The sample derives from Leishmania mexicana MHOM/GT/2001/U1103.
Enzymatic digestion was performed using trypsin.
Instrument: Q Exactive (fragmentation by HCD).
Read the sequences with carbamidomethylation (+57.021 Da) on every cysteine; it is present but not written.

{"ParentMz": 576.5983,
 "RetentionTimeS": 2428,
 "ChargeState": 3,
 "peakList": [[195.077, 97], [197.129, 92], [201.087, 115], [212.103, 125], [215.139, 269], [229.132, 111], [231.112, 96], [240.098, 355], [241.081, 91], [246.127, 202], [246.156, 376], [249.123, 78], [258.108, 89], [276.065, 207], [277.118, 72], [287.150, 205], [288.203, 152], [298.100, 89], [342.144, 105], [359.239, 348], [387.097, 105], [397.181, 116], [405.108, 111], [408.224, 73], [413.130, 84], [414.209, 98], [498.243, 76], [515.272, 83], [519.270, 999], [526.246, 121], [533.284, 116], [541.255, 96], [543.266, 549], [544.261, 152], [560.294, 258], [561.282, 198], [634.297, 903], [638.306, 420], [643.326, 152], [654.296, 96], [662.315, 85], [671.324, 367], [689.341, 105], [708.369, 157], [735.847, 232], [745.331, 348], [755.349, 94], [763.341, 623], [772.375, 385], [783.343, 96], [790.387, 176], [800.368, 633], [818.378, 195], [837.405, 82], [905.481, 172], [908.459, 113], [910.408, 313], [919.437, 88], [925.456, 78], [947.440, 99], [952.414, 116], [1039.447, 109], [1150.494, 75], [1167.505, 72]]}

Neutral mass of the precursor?
The m/z less the proton mass (1.00728), all multiplied by 3, is 1726.773 Da.

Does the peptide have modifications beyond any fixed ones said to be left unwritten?
No reportable modification.

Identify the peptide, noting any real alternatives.
EQFRQEFEDCIAR, probability 99%

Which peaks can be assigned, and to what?
246.156 y2; 359.239 y3; 519.270 y4; 634.297 y5; 763.341 y6; 910.408 y7; 1039.447 y8; 1167.505 y9; 662.315 y10++; 735.847 y11++; 258.108 b2; 561.282 b4; 689.341 b5; 818.378 b6; 229.132 y2-NH3; 745.331 y6-H2O; 240.098 b2-H2O; 241.081 b2-NH3; 543.266 b4-H2O; 671.324 b5-H2O; 800.368 b6-H2O; 947.440 b7-H2O; 533.284 a4; 790.387 a6; 249.123 int(EF-CO); 276.065 int(DC); 277.118 int(EF); 387.097 int(EDC-H2O); 405.108 int(EDC); 414.209 int(RQE); 560.294 int(QFRQ)

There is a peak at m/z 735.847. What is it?
The peak at m/z 735.847 is the ion y11++, which here means the last 11 residues (FRQEFEDCIAR), charge 2+.